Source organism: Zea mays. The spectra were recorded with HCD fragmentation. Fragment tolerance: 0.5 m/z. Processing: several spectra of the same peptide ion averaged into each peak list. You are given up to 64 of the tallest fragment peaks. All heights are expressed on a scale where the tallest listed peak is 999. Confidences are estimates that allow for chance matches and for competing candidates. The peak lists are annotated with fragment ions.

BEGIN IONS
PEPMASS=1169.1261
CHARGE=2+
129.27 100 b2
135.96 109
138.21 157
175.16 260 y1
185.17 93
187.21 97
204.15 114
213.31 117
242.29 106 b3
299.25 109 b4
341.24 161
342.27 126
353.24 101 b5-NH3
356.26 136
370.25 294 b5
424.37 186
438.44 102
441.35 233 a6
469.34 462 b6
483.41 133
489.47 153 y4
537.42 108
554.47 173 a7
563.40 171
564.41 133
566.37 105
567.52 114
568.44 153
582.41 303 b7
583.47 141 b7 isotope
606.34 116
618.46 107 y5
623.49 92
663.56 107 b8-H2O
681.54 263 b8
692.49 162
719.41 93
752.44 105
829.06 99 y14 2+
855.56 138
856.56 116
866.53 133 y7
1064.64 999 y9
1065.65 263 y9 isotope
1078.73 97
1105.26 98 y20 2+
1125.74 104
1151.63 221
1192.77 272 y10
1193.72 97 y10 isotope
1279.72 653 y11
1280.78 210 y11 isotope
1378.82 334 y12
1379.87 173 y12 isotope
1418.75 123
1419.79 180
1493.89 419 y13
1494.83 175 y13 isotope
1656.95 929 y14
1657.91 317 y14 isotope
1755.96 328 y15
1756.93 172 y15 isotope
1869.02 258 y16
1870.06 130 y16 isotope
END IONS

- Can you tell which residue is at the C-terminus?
  Arginine [R].

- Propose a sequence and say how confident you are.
  GALGAVLVYDVSKPTTFENISR (0.99)

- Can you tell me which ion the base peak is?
  Peak at m/z 1064.64, assigned y9: the last 9 residues (PTTFENISR), charge 1+.